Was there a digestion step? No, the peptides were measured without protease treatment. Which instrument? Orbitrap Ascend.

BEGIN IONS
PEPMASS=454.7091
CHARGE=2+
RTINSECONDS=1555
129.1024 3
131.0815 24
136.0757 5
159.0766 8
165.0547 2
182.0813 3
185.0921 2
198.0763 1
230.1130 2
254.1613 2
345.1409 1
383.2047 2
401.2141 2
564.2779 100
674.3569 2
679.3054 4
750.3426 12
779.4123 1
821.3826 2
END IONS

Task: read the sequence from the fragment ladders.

Precursor neutral mass is 907.404 Da (m/z 454.7091, charge state 2+).

Take water plus a proton (19.018) as the start and read the y series from the C-terminus:
y1 182.0813: +163.0635 = Y
y? 564.2779: +382.1966 = a stretch of undetermined residues
y? 679.3054: +115.0275 = D
y? 750.3426: +71.0372 = A
y? 821.3826: +71.0400 = A
From the final y ion to the whole peptide (MH+): 87.03 = S

Stepping through the b ions from the N-terminus, beginning from a proton (1.007):
b2 159.0766: +158.0693 = a mass that would fit A + S, or G + T
b3 230.1130: +71.0364 = A
b4 345.1409: +115.0279 = D

Result: SAAD<gap 382.1966>Y, incomplete where a mass is shown.

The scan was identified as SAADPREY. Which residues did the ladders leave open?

Gap 382.1966 -> PRE (382.196)
Total: 907.404 Da calculated, 907.404 Da from the precursor.

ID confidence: almost certain, 99%
Peaks accounted for:
ion	m/z
y1 +Y	182.0813
y4 +PRE	564.2779
y5 +D	679.3054
y6 +A	750.3426
y7 +A	821.3826
b2 +SA	159.0766
b3 +A	230.1130
b4 +D	345.1409
a2	131.0815
internal PR	254.1613
internal PRE	383.2047
imm(Y)	136.0757